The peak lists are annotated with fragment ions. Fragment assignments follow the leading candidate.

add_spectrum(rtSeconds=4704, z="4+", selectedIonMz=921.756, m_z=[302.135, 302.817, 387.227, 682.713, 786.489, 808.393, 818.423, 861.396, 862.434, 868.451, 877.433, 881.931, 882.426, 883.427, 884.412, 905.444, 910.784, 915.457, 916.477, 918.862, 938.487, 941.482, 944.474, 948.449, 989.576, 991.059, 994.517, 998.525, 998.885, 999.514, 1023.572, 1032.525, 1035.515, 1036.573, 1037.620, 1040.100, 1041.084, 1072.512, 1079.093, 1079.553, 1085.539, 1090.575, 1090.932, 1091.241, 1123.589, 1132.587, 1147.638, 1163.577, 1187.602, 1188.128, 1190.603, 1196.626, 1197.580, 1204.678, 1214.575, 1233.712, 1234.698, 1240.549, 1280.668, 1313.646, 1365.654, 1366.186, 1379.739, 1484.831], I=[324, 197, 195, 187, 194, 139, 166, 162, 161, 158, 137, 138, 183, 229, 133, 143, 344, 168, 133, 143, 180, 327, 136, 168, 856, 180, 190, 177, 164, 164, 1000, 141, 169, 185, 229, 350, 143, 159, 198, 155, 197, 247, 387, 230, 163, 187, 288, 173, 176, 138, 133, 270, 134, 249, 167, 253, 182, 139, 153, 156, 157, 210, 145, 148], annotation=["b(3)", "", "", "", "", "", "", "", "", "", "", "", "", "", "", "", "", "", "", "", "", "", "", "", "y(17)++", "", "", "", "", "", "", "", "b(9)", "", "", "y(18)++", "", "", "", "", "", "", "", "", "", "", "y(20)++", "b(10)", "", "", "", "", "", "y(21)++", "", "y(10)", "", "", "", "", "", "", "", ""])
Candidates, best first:
1) VSDIYLSKEQINSQTPGNLLHLFFTNVRPPKK (90%)
Elemental formula: C168H267N45O48 | Theoretical neutral mass: 3682.9835 Da | Share of listed intensity explained: 20% | Bonds covered: 8 of 31 | From protein: HECT domain E3 ubiquitin protein ligase 4 (Hectd4, E9Q2E4)

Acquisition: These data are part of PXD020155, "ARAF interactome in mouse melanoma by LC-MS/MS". organism=Mus musculus. Proteins were proteolysed with trypsin. Measured on Q Exactive HF-X (HCD).